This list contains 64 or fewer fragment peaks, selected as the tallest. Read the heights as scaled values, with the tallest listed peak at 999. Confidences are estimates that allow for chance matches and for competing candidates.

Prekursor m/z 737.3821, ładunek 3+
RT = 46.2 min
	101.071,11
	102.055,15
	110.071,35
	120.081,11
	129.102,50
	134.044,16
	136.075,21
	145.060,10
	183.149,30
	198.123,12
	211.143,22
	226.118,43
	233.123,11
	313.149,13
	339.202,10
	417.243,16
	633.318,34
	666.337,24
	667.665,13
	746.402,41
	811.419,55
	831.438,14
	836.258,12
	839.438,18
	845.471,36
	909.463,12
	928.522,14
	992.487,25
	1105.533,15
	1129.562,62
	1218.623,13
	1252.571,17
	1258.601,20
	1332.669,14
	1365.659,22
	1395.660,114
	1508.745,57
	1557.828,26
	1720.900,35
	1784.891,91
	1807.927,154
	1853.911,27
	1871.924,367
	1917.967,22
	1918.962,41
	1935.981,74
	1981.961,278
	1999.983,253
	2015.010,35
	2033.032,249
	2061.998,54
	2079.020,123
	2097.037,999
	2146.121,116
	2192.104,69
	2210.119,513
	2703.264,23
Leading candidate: LPQSYLIHEHM(+15.99)VITDRIE
Match probability: 99%
Also possible: -
PTMs: oxidation on M11 | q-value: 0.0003 | Protein: Integral membrane protein 2B (ITM2B, Q3T0P7) | Protein positions: 193-210 | Protein's organism: Bos taurus | Neutral mass: 2209.124 Da
Fragment assignments: y17 (2097.037); prec (2210.119); y15 (1871.924); y16-H2O (1981.961); y16 (1999.983); y17-CH4SO (2033.032); y15-CH4SO (1807.927); y17-H2O (2079.020); y11 (1395.660); y14 (1784.891); y16-CH4SO (1935.981); y9 (1129.562); y12 (1508.745); y13 2+ (811.419); internal PQ (226.118); y6 (746.402); y7 (845.471); H immonium (110.071); y14-CH4SO (1720.900); y5 (633.318); a2 (183.149); y15-H2O (1853.911); y13-CH4SO (1557.828); b2 (211.143); b11 (1365.659); Y immonium (136.075); y10 (1258.601); y3 (417.243); E immonium (102.055); b10 (1218.623); internal PQS (313.149); internal PQ-CO (198.123); Q immonium (101.071); b3 (339.202)

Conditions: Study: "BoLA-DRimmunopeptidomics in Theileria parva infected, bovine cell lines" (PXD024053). Species: Bos taurus. Sample preparation did not include digestion with a protease.